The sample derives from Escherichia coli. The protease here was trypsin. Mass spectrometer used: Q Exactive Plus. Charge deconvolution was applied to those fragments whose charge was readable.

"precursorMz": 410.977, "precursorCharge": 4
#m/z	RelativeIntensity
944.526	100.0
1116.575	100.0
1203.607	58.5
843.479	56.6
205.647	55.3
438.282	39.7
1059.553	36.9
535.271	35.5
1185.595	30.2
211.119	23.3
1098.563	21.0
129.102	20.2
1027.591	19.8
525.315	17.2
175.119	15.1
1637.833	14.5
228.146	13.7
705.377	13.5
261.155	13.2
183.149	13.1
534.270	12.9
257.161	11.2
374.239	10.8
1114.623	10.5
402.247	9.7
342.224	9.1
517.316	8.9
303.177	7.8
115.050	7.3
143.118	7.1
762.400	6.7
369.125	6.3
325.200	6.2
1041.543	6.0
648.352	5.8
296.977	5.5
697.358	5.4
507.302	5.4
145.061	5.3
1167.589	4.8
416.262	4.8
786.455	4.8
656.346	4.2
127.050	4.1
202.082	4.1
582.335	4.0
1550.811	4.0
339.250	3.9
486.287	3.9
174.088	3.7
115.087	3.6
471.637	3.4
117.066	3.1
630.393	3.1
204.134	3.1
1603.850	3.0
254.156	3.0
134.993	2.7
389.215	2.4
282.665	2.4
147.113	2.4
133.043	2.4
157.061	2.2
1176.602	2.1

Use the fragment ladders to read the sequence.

With a charge of 4+, the precursor at m/z 410.977 amounts to 1639.879 Da as a neutral molecule.

y ladder as read from the C-terminus, with water plus a proton (19.018) as the base:
y1 175.119: +156.101 = R
y2 303.177: +128.058 = Q
y3 402.247: +99.070 = V
y ion 786.455: +384.208 = residues left unassigned
y ion 843.479: +57.024 = G
y ion 944.526: +101.047 = T
y ion 1059.553: +115.027 = D
y ion 1116.575: +57.022 = G
y ion 1203.607: +87.032 = S
Intact peptide (MH+) less the final y ion: 437.28 = residues left unassigned

b series, N-terminal residue first, counted from a proton (1.007):
b2 228.146: +227.139 = a gap (could be A + R, or L/I + N, or Q + V, in either order)
b3 325.200: +97.054 = P
b4 438.282: +113.082 = L/I
b5 525.315: +87.033 = S
b6 582.335: +57.020 = G
b7 697.358: +115.023 = D

That gives [gap 227.139]PLSGDTG[gap 384.208]VQR; these steps do not settle the rest. Leu and Ile weigh the same, so both are written L.

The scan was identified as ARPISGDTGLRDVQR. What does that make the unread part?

227.139: AR, 227.138 by calculation
384.208: LRD, 384.212 by calculation
Whole peptide: calculated 1639.875 Da, measured 1639.879.

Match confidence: 99%
Peak labels:
SG-CO internal 117.066
SG-H2O internal 127.050
SG internal 145.061
y1 175.119
b2-NH3 211.119
b2 228.146
b5-H2O++ 254.156
b6-H2O++ 282.665
y2 303.177
b3 325.200
y3 402.247
b4 438.282
b5-H2O 507.302
b5 525.315
b6 582.335
y5-NH3 656.346
b7 697.358
y6 786.455
y7 843.479
y8 944.526
y9-H2O 1041.543
y9 1059.553
y10-H2O 1098.563
y10 1116.575
y11-H2O 1185.595
y11 1203.607